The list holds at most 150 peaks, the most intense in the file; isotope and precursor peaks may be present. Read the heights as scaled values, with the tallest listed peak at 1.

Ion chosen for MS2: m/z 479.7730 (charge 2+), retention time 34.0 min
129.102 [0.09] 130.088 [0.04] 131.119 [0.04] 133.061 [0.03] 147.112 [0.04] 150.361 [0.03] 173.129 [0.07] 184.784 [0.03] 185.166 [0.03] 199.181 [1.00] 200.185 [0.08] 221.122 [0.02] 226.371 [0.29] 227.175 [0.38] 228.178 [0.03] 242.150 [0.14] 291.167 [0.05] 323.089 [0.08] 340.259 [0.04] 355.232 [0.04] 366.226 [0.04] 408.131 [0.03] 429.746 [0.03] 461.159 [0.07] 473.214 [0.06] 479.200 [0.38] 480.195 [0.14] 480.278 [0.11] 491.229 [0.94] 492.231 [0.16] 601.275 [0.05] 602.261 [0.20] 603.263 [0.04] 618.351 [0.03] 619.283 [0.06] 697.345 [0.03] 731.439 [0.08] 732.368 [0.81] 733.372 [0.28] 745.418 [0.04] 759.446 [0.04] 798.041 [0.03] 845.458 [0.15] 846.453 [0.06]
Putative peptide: IILQPCGSK
Confidence: 99%
Chemical formula: C42H75N11O12S
Mass error: -0.3 ppm
Intensity explained: 74%
Cleavages seen: 6 of 8
From protein: Corneodesmosin (CDSN, Q15517)
Position in protein: 443-451
Fragment assignments: 147.112 y1, 291.167 y3, 491.229 y5, 619.283 y6, 732.368 y7, 845.458 y8, 227.175 b2, 340.259 b3, 129.102 y1-H2O, 130.088 y1-NH3, 473.214 y5-H2O, 601.275 y6-H2O, 602.261 y6-NH3, 199.181 a2, 242.150 int LQ, 355.232 int ILQ, 200.185 a2 isotope, 228.178 b2 isotope, 492.231 y5 isotope, 603.263 y6-NH3 isotope, 733.372 y7 isotope, 846.453 y8 isotope

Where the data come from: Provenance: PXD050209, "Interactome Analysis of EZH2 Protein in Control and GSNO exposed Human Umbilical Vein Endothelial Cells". The biological source of the sample is Homo sapiens. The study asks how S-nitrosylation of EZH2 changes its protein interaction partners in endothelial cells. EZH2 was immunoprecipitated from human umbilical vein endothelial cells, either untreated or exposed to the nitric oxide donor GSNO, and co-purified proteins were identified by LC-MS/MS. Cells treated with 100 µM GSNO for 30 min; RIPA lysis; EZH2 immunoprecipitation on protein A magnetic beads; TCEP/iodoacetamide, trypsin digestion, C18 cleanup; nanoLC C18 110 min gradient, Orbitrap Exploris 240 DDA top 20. Conditions of this sample: strain: HUVEC; material: endothelial cell lysate; extract: EZH2 immunoprecipitate. The sample was digested using trypsin. Spectra were recorded on Orbitrap Exploris 240 using HCD fragmentation.